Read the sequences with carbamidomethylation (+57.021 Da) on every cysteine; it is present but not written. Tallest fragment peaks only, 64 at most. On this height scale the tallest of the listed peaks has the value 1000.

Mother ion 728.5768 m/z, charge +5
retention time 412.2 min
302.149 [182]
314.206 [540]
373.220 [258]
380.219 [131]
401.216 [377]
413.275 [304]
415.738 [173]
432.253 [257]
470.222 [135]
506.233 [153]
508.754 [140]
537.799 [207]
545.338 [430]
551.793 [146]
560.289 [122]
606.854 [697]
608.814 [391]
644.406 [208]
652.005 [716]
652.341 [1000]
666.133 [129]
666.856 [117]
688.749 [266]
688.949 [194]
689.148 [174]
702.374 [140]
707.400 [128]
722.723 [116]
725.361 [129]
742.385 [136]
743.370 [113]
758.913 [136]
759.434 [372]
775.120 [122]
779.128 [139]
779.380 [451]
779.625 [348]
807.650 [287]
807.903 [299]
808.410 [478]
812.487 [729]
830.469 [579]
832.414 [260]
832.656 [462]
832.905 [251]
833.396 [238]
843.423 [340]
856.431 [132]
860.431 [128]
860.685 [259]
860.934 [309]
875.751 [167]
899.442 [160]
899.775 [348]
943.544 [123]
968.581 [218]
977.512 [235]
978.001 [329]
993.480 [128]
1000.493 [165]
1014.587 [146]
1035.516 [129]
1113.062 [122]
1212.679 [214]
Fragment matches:
| m/z | ion |
|---|---|
| 314.206 | b3 |
| 380.219 | y6^2 |
| 413.275 | b4 |
| 415.738 | y7^2 |
| 432.253 | y3 |
| 470.222 | int. PTGVD |
| 545.338 | y4 |
| 551.793 | b10^2 |
| 608.814 | b11^2 |
| 644.406 | y5 |
| 652.005 | y16^3 |
| 652.341 | y16^3 iso1 |
| 742.385 | y19^3 |
| 759.434 | y6 |
| 808.410 | y21^3 |
| 830.469 | y7 |
| 843.423 | b16^2 |
| 875.751 | b23^3 |
| 899.442 | b24^3 |
| 899.775 | b24^3 iso1 |
| 943.544 | y8 |
| 977.512 | y16^2 |
| 1014.587 | y9 |
| 1113.062 | y19^2 |
Best match: SIIVLHACAHNPTGVDPNREQWEAIADVIKER
Confidence in the match: good, 90%
Calculated monoisotopic mass: 3637.8423 Da
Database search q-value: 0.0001

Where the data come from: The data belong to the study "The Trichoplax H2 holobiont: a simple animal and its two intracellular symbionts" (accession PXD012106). Taxonomy: Trichoplax sp. H2. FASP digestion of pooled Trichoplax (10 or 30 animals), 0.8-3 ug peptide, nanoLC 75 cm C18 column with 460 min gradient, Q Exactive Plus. Conditions of this sample: material: whole animals. Digestion of the proteins employed trypsin. The fragments were produced by HCD.